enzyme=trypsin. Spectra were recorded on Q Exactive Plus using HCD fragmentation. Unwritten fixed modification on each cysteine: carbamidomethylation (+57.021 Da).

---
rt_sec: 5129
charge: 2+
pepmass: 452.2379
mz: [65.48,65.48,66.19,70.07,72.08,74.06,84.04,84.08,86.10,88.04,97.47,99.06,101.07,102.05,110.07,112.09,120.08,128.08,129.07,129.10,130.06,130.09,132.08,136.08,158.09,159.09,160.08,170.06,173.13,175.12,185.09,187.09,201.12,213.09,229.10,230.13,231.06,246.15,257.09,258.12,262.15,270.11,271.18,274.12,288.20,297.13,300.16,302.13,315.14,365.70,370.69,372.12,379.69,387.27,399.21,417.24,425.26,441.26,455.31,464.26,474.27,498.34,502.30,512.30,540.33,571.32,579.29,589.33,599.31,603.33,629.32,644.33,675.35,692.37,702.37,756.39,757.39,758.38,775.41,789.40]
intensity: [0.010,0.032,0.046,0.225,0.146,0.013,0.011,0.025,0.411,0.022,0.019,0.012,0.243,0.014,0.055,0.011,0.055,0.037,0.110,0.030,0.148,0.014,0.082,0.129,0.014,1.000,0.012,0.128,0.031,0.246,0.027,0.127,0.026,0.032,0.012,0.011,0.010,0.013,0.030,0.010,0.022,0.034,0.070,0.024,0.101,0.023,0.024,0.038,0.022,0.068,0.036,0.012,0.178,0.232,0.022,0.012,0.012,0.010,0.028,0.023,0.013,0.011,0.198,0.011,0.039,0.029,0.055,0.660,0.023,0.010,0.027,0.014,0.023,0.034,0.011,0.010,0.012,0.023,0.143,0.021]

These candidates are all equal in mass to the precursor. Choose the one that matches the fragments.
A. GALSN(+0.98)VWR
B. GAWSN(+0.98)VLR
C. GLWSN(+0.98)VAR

B; GAWSN(+0.98)VLR.

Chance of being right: 99%
Matched peaks:
mz,ion
175.12,y1
288.20,y2
387.27,y3
502.30,y4
589.33,y5
775.41,y6
129.07,b2
315.14,b3
158.09,y1-NH3
271.18,y2-NH3
571.32,y5-H2O
757.39,y6-H2O
758.38,y6-NH3
379.69,y6-NH3^2
297.13,b3-H2O
101.07,a2
230.13,internal AW-CO
258.12,internal AW
274.12,internal WS
302.13,internal SN(+0.98)V
72.08,imm(V)
86.10,imm(L/I)
112.09,imm(R-NH3)
159.09,imm(W)